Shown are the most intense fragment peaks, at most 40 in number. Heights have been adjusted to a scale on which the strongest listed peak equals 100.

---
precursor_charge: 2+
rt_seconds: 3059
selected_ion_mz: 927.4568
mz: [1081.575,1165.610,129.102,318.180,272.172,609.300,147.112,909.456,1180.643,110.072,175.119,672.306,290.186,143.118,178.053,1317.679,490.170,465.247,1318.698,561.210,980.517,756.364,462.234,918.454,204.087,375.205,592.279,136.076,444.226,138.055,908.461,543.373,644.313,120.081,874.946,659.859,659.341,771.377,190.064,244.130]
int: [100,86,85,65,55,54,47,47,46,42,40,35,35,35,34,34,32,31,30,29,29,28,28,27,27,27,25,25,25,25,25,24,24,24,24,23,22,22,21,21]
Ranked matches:
1. (cam)-C(cam)TNGAKPTTVGSEFTVK | 35%
Assignments: [(147.112, "y(1) +K"), (1165.610, "y(11)"), (490.170, "b(4)"), (561.210, "b(5) +A"), (129.102, "y(1)-H2O"), (672.306, "b(13)-NH3^2"), (190.064, "a(1)"), (918.454, "precursor-H2O^2"), (244.130, "internal-VGS"), (120.081, "immonium F")]

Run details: The material is from Tenebrio molitor. The sample: material: ovary; time: 1 days post-eclosion. The protease here was trypsin. Spectra from Q Exactive HF, fragmentation method HCD.